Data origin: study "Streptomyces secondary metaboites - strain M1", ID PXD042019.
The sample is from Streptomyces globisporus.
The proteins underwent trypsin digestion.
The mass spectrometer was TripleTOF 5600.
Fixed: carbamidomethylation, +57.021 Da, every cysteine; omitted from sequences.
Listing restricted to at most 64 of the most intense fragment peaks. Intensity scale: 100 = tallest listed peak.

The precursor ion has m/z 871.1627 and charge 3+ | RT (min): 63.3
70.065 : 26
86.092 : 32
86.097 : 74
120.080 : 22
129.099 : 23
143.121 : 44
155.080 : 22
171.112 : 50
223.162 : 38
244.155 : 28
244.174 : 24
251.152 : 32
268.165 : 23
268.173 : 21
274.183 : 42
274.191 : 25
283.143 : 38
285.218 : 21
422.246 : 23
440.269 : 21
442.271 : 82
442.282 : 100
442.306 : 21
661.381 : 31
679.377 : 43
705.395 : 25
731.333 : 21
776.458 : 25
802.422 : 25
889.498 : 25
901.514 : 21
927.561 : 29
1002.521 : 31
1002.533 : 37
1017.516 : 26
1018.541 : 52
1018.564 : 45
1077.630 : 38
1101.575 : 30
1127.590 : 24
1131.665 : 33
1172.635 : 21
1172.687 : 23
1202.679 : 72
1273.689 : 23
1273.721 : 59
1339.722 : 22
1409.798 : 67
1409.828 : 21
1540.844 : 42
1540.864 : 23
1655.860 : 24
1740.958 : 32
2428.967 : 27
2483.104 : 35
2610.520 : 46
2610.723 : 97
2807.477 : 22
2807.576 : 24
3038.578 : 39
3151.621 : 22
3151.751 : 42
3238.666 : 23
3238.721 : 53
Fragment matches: 927.561: y9, 1409.798: y14, 705.395: y14++, 251.152: b2 +HL, 679.377: b6, 889.498: b8 +PI, 1018.564: b9 +E, 1202.679: b11 +LA, 1172.635: y23-NH3++, 70.065: imm(P), 86.097: imm(L/I)
Likeliest peptide: HLVLDTPIELAPGQTVADALSLLPK
Probability correct: 0.90
Calculated monoisotopic mass: 2610.4633 Da | Error: +1.2 ppm | Intensity explained: 20% | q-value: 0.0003 | From protein: GMP reductase (guaB1, A0ABN8V446) | Position in protein: 104-128 | Species: Streptomyces globisporus | Observed mass: 2610.466 Da | Order taken from the database: H1-L2, V3-T6, P7-I8, L10-A11, P12-V16, A17-K25